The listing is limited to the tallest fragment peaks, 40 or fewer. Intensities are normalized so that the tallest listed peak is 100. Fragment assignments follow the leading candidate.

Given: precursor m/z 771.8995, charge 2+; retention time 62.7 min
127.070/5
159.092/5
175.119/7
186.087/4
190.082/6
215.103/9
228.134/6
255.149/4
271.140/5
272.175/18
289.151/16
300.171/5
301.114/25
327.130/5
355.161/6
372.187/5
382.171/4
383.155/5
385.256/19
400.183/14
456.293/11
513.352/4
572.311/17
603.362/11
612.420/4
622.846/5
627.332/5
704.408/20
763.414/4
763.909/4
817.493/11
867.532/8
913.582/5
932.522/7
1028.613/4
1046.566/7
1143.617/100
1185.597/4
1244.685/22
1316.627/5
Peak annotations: 175.119: y1; 186.087: GQ internal; 215.103: b2; 301.114: N(+0.98)GQ internal; 327.130: PND internal; 372.187: a4; 382.171: b4-H2O; 383.155: b4-NH3; 385.256: y3; 400.183: b4; 456.293: y4; 572.311: y10²⁺; 603.362: y5; 627.332: y11-H2O²⁺; 704.408: y6; 817.493: y7; 932.522: y8; 1046.566: y9; 1143.617: y10
Peptide call: VN(+0.98)GQPNDLTFAPLR
P(correct): 0.98
Close rivals: n/a
Formula: C68H107N19O22
Theoretical neutral mass: 1541.7838 Da
Precursor error: +0.4 ppm
Explained intensity: 66%
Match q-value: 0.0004
Measured neutral mass: 1541.784 Da
Residues whose order the peaks leave open: V1-N2, G3-Q4, P12-L13

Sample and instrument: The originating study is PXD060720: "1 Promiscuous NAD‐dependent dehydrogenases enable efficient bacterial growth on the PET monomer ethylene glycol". Sample organism: Paracoccus denitrificans SD1. The peptides come from proteins digested with trypsin. Spectra from Orbitrap Exploris 480, fragmentation method HCD.